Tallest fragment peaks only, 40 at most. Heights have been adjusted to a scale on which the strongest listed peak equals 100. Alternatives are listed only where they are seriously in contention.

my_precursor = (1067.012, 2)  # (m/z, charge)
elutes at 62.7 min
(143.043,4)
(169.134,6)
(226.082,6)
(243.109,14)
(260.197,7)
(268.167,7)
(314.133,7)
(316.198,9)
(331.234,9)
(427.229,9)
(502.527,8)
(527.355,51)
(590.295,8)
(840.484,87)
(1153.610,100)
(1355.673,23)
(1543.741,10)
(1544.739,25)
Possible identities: {"ALNQYGMSDPSEPSEPVALK": "90%"}
Calculated monoisotopic mass: 2132.0096 Da
Share of listed intensity explained: 85%
Backbone bonds with an ion: 8 of 19
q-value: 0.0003
Protein match: Myomesin-3 (Myom3, A2ABU4)
Annotation: {"int. NQ": 243.109, "y2+": 260.197, "int. PVA": 268.167, "int. PSE": 314.133, "y3+": 331.234, "b4+": 427.229, "y5+": 527.355, "b5+": 590.295, "y8+": 840.484, "y11+": 1153.610, "y13+": 1355.673, "y15+": 1543.741}

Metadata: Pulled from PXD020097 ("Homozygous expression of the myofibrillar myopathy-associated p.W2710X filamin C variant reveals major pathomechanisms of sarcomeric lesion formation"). Species: Mus musculus. The sample: material: soleus muscle fiber sarcoplasm, laser-microdissected; extract: tryptic digest. Peptides were generated by digestion with trypsin. Mass spectrometer used: Q Exactive.